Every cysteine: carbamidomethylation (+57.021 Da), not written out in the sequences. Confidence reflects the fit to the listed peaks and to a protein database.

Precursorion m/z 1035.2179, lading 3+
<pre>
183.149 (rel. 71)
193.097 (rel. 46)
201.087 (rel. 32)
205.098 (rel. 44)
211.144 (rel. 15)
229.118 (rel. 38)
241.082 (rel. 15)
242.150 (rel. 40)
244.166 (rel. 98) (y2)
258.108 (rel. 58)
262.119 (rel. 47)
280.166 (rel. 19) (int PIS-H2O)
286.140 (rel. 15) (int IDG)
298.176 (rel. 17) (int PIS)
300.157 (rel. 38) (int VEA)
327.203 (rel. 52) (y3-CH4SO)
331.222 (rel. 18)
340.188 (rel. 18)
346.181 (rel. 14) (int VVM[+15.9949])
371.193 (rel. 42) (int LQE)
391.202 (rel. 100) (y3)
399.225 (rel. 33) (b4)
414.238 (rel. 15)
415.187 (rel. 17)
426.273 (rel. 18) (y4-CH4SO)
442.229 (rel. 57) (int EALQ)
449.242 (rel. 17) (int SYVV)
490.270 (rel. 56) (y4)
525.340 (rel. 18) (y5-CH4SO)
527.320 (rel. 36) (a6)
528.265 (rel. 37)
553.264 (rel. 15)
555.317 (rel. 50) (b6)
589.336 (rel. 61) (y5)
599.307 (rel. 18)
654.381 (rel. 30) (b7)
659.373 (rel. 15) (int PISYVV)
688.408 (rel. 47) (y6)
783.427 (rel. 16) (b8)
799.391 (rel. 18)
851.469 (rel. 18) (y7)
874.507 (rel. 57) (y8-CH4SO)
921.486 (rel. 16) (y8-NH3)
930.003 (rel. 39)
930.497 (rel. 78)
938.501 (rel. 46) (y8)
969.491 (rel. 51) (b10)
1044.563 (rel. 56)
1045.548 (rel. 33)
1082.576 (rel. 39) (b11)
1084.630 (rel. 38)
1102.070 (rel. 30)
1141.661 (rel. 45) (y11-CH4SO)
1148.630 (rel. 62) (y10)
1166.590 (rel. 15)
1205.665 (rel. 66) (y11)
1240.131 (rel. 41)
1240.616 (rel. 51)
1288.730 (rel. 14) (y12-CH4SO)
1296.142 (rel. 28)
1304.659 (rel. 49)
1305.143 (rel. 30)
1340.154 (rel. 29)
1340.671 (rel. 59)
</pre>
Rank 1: GLIDGVVEADLVEALQEFGPISYVVVM[+15.9949]PK - secure, 99%
Mass error: +3.9 ppm
Explained intensity: 53%
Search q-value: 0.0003
From protein: Heterogeneous nuclear ribonucleoprotein L (HNRNPL, P14866)
Taxon: Homo sapiens
Measured neutral mass: 3102.632 Da
Order taken from the database: G1-D4, G5-V6, A9-D10, V12-F18, P20-I21, P28-K29

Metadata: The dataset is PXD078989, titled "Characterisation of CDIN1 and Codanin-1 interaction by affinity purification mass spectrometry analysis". This one is from Homo sapiens. FLAG-M2 magnetic bead immunoprecipitation; on-bead urea denaturation, TCEP reduction, chloroacetamide alkylation, LysC/trypsin digestion, C18 stage tip cleanup (SP3 for detergent-containing samples); LC-MS/MS on Q Exactive. Experimental condition: strain: HUDEP-2. Digested with trypsin. Measured on Q Exactive (HCD).